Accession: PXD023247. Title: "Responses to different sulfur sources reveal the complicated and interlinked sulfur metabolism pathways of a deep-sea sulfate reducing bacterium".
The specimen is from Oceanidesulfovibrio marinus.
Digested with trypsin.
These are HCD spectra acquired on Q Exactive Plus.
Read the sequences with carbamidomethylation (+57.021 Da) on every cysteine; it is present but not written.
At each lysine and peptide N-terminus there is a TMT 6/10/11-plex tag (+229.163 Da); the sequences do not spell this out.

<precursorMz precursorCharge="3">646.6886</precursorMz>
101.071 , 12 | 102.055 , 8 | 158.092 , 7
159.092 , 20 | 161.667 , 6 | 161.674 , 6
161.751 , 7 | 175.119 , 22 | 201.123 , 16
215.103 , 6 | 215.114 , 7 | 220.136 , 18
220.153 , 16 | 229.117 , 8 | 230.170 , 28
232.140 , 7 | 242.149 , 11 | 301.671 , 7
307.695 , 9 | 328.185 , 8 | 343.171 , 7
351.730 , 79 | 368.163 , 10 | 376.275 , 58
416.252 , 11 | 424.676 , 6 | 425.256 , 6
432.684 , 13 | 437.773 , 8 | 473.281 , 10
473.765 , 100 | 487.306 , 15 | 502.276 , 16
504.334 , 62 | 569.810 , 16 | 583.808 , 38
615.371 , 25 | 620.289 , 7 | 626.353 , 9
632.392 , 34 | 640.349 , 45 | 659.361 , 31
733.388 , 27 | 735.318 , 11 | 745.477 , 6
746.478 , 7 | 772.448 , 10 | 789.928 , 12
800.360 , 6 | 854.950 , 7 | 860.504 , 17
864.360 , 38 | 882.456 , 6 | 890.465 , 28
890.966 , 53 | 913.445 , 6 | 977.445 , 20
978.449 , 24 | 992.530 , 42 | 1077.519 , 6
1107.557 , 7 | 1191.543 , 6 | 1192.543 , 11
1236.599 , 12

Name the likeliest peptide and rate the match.
KDEDGYIWIQGR
Certainty: very high, 99%

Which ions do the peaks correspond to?
101.07 [Q immonium], 102.06 [E immonium], 158.09 [y1-NH3], 159.09 [W immonium], 175.12 [y1], 215.11 [y2-NH3], 230.17 [whole tag], 232.14 [y2], 242.15 [int IQ], 343.17 [y3-NH3], 351.73 [b2(2+)], 416.25 [b3(2+)], 473.28 [y4], 473.77 [b4(2+)], 502.28 [b5(2+)], 583.81 [b6(2+)], 640.35 [b7(2+)], 659.36 [y5], 733.39 [b8(2+)], 772.45 [y6], 789.93 [b9(2+)], 992.53 [y8], 1107.56 [y9], 1236.60 [y10]

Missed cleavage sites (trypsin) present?
1, C-terminal to K1.

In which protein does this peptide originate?
Acetate--CoA ligase (acs, A0ABX6NGL9), residues 528 to 539.